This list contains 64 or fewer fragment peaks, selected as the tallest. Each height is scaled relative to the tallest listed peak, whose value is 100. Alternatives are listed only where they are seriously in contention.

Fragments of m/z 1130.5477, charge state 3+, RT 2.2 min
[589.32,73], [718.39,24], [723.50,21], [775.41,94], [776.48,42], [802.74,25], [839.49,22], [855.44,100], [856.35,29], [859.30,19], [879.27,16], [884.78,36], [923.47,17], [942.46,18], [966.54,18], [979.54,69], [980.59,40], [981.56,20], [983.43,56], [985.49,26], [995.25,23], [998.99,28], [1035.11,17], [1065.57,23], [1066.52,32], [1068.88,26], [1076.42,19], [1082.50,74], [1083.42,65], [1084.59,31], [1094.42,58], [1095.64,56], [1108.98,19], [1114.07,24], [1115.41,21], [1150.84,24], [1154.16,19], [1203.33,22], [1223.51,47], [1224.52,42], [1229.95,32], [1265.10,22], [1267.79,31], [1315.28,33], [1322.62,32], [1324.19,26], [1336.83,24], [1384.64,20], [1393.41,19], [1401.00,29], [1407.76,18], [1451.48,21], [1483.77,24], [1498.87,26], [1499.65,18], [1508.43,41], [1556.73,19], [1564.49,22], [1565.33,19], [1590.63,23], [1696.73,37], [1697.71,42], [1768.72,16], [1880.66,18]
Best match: NAQGELEIQVGDEVDVALDAVEDGFGETLLSR via the M+1 peak
Confidence: 55%
Also possible: N[Deamidated]AQGELEIQVGDEVDVALDAVEDGFGETLLSR [10%]; NAQ[Deamidated]GELEIQVGDEVDVALDAVEDGFGETLLSR [10%]
Annotation (first sequence):
ion	m/z
y5	589.32
y6	718.39
y7	775.41
y7 iso1	776.48
b8	855.44
b8 iso1	856.35
b17²⁺	884.78
y9	979.54
y9 iso1	980.59
b9	983.43
b10-NH3	1065.57
y10-H2O	1076.42
b10	1082.50
y10	1094.42
y22²⁺	1154.16
y11	1223.51
y11 iso1	1224.52
y24²⁺	1267.79
y12	1322.62
y25²⁺	1324.19
b27²⁺	1401.00
b28²⁺	1451.48
b29-H2O²⁺	1498.87
b30²⁺	1564.49
b16	1696.73
b16 iso1	1697.71

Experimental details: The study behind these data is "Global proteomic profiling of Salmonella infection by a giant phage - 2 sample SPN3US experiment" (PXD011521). The proteins had been digested by trypsin. For these measurements the instrument was LTQ Orbitrap Velos. Fragment m/z values are accurate only to about 0.5.